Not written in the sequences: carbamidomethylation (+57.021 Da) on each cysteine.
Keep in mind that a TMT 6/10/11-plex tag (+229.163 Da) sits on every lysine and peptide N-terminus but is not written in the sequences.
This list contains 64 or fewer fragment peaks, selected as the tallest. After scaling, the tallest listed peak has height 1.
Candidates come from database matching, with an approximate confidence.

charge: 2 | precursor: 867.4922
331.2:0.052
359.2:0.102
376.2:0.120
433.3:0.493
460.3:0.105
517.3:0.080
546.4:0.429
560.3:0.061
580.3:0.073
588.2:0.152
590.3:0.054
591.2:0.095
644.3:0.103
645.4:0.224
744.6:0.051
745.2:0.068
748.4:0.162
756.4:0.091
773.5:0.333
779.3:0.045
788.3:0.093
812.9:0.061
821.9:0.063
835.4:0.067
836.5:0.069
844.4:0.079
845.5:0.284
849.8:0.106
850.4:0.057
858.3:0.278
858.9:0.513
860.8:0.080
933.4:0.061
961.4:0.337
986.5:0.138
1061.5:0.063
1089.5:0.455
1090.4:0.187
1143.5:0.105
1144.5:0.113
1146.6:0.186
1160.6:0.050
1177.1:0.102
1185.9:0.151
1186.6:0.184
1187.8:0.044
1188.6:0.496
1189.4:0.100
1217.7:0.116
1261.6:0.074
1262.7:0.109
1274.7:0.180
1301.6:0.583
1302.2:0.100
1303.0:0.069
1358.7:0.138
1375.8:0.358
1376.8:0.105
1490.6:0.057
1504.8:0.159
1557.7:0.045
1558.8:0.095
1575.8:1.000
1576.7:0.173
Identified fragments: y1 at 376.2, y2 at 433.3, y3 at 546.4, y4 at 645.4, y5 at 773.5, y7 at 986.5, y8 at 1146.6, y9 at 1217.7, y10 at 1274.7, y11 at 1375.8, b1 at 359.2, b2 at 460.3, b3 at 517.3, b4 at 588.2, b5 at 748.4, b7 at 961.4, b8 at 1089.5, b9 at 1188.6, b10 at 1301.6, b11 at 1358.7, y5-NH3 at 756.4, b6-H2O at 844.4, a1 at 331.2, a4 at 560.3, a7 at 933.4, a8 at 1061.5, a9 at 1160.6, precursor-H2O^2+ at 858.9, b8 isotope at 1090.4, b9 isotope at 1189.4, y11 isotope at 1376.8
Potential peptides:
* ETGACNVQVIGK | very high
Modifications: only the fixed ones; Molecular formula: C68[13C]8H130N18[15N]2O23S; Calculated mass: 1732.9548 Da; Error: +8.7 ppm; Backbone bonds with an ion: 10 of 11; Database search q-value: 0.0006; Protein's organism: Escherichia coli; Stretches of unproven order: N6-V7

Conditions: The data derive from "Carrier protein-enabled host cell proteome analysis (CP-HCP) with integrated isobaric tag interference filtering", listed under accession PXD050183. This one is from Escherichia coli. Recorded for this sample: strain: DH5-alpha; material: cell lysate digest; medium: LB broth. Protein cleavage by trypsin. The instrument in this experiment was Orbitrap Fusion; ions were fragmented by CID. The fragment scans are low resolution (about ±0.5 m/z).